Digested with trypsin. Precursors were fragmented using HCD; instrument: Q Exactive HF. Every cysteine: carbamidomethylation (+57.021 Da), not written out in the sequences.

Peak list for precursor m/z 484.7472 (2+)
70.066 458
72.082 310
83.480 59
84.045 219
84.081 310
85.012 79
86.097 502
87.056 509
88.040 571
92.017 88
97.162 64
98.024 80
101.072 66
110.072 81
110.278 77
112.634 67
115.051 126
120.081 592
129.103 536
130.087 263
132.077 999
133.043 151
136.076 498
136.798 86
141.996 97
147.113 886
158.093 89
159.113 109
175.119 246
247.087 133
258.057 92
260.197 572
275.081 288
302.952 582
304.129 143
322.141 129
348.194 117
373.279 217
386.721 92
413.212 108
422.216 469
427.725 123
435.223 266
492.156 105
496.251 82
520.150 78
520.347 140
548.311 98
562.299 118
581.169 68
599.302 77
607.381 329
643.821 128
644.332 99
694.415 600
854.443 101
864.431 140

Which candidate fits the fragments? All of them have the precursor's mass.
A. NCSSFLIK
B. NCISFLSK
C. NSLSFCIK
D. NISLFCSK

Answer: A

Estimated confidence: 99%
Fragment ions:
immonium K-NH3: 84.081
immonium L/I: 86.097
a1: 87.056
immonium F: 120.081
y1-H2O: 129.103
y1-NH3: 130.087
immonium C(cam): 133.043
y1: 147.113
a2: 247.087
b2-NH3: 258.057
y2: 260.197
b2: 275.081
internal-SSF-H2O: 304.129
internal-SSF: 322.141
internal-SFL: 348.194
y3: 373.279
y7 2+: 427.725
internal-SSFL: 435.223
y4: 520.347
y5: 607.381
y6: 694.415
y7: 854.443